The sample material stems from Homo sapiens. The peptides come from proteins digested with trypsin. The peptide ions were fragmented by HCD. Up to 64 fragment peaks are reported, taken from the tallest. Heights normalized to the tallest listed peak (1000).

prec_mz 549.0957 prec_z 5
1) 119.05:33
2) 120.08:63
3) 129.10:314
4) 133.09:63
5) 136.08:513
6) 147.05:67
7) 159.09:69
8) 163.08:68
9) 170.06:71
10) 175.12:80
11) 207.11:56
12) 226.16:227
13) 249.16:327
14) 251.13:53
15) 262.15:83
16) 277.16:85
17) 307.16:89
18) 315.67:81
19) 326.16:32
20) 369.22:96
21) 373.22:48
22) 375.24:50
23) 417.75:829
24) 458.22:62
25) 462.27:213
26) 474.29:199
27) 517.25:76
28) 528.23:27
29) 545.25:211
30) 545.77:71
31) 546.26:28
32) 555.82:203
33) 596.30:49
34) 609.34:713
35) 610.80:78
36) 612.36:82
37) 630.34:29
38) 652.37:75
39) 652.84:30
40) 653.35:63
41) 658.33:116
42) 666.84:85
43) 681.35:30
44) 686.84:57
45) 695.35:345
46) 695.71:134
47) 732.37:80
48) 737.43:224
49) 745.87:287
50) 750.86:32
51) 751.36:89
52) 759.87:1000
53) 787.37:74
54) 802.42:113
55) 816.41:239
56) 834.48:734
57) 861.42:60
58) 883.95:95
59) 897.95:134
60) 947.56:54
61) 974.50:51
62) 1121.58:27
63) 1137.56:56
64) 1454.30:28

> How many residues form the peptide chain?
Number of residues: 22.

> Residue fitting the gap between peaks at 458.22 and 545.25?
The observed gap, 87.03, agrees with the residue mass of serine (S), 87.03.

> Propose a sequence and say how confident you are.
WRDSLEFREIGELYLPKFSISR [99%]

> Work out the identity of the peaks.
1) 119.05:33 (unknown)
2) 120.08:63 (imm F)
3) 129.10:314 (unknown)
4) 133.09:63 (unknown)
5) 136.08:513 (imm Y)
6) 147.05:67 (unknown)
7) 159.09:69 (imm W)
8) 163.08:68 (unknown)
9) 170.06:71 (unknown)
10) 175.12:80 (y1)
11) 207.11:56 (unknown)
12) 226.16:227 (PK internal)
13) 249.16:327 (LY-CO internal)
14) 251.13:53 (unknown)
15) 262.15:83 (y2)
16) 277.16:85 (LY internal)
17) 307.16:89 (unknown)
18) 315.67:81 (unknown)
19) 326.16:32 (b2-NH3)
20) 369.22:96 (y6²⁺)
21) 373.22:48 (PKF internal)
22) 375.24:50 (y3)
23) 417.75:829 (y7²⁺)
24) 458.22:62 (b3)
25) 462.27:213 (y4)
26) 474.29:199 (y8²⁺)
27) 517.25:76 (a4)
28) 528.23:27 (b4-NH3)
29) 545.25:211 (b4)
30) 545.77:71 (b8²⁺)
31) 546.26:28 (unknown)
32) 555.82:203 (y9²⁺)
33) 596.30:49 (unknown)
34) 609.34:713 (y5)
35) 610.80:78 (unknown)
36) 612.36:82 (y10²⁺)
37) 630.34:29 (a5)
38) 652.37:75 (y16³⁺)
39) 652.84:30 (unknown)
40) 653.35:63 (unknown)
41) 658.33:116 (b5)
42) 666.84:85 (b10²⁺)
43) 681.35:30 (unknown)
44) 686.84:57 (b11-NH3²⁺)
45) 695.35:345 (b11²⁺)
46) 695.71:134 (unknown)
47) 732.37:80 (unknown)
48) 737.43:224 (y6)
49) 745.87:287 (unknown)
50) 750.86:32 (b12-H2O²⁺)
51) 751.36:89 (b12-NH3²⁺)
52) 759.87:1000 (b12²⁺)
53) 787.37:74 (b6)
54) 802.42:113 (unknown)
55) 816.41:239 (b13²⁺)
56) 834.48:734 (y7)
57) 861.42:60 (unknown)
58) 883.95:95 (unknown)
59) 897.95:134 (b14²⁺)
60) 947.56:54 (y8)
61) 974.50:51 (unknown)
62) 1121.58:27 (unknown)
63) 1137.56:56 (unknown)
64) 1454.30:28 (unknown)

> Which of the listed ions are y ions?
y1, y2, y3, y4, y5, y6, y7, y8, y9, y10 and y16.

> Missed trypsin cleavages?
Missed cleavages: 3; C-terminal to R2, R8 and K17.